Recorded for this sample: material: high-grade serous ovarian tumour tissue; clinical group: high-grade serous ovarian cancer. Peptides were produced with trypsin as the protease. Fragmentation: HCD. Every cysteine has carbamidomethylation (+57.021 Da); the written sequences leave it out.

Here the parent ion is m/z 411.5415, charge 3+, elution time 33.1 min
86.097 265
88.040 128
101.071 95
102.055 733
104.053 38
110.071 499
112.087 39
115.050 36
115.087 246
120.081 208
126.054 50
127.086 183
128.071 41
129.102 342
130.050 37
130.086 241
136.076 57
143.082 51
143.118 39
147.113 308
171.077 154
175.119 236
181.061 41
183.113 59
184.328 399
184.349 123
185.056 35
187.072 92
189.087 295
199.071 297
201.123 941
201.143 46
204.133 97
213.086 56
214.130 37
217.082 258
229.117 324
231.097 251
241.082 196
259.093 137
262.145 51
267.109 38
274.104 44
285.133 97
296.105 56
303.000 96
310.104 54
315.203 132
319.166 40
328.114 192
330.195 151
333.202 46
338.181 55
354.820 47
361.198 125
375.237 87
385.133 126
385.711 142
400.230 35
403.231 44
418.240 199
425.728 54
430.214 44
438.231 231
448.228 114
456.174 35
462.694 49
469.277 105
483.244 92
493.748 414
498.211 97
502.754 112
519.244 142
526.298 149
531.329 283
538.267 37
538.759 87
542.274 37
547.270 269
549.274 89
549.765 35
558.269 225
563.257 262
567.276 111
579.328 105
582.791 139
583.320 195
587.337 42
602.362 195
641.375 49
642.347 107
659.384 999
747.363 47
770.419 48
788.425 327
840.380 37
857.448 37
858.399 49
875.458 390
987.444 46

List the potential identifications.
  VEESEGALRDK 99%

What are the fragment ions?
147.113 = y1, 418.240 = y3, 531.329 = y4, 602.362 = y5, 659.384 = y6, 330.195 = y6²⁺, 788.425 = y7, 875.458 = y8, 438.231 = y8²⁺, 502.754 = y9²⁺, 567.276 = y10²⁺, 229.117 = b2, 129.102 = y1-H2O, 130.086 = y1-NH3, 400.230 = y3-H2O, 641.375 = y6-H2O, 770.419 = y7-H2O, 385.711 = y7-H2O²⁺, 857.448 = y8-H2O, 493.748 = y9-H2O²⁺, 558.269 = y10-H2O²⁺, 201.123 = a2, 187.072 = int EG, 189.087 = int ES-CO, 199.071 = int ES-H2O, 217.082 = int ES, 231.097 = int EE-CO, 241.082 = int EE-H2O, 259.093 = int EE, 274.104 = int SEG, 86.097 = immonium L/I, 88.040 = immonium D, 102.055 = immonium E, 112.087 = immonium R-NH3